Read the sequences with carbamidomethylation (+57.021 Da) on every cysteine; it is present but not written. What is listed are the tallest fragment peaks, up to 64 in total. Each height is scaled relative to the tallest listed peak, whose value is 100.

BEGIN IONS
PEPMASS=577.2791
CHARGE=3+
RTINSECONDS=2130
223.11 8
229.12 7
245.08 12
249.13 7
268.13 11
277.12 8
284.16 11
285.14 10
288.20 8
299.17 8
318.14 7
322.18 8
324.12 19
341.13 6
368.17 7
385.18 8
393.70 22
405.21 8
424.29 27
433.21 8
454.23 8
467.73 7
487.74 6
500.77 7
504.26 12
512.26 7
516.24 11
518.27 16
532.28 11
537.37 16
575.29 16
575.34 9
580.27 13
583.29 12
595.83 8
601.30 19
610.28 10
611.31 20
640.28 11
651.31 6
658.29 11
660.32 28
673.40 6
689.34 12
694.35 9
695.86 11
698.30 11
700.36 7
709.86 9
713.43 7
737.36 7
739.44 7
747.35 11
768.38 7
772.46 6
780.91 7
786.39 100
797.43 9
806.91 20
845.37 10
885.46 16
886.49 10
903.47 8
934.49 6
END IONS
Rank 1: EDPAPTSFVPNAGYHK
Reliability: probable
Other contenders: none
Formula: C78H112N20O25
Mass error: +2.7 ppm
Explained intensity: 38%
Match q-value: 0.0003
Measured neutral mass: 1728.815 Da
Residues whose order the peaks leave open: E1-D2, P3-S7, G13-K16
Peaks accounted for:
786.39	y7+
393.70	y7++
324.12	b3-H2O+
601.30	int. PAPTSF
885.46	y8+
575.29	y5+
689.34	y6+
245.08	b2+
504.26	y4+
640.28	int. PNAGYH
532.28	int. PTSFV
698.30	b7+
845.37	b8+
454.23	int. PAPTS
385.18	y7-NH3++
433.21	int. PTSF

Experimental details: The material is from Arabidopsis thaliana. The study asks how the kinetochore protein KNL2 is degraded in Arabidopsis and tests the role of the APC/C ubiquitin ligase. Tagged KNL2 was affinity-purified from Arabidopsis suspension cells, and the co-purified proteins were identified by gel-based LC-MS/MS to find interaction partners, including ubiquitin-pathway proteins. The sample: extract: IgG bead affinity purification, in-gel tryptic digest. For digestion, trypsin was used. Which instrument? maXis.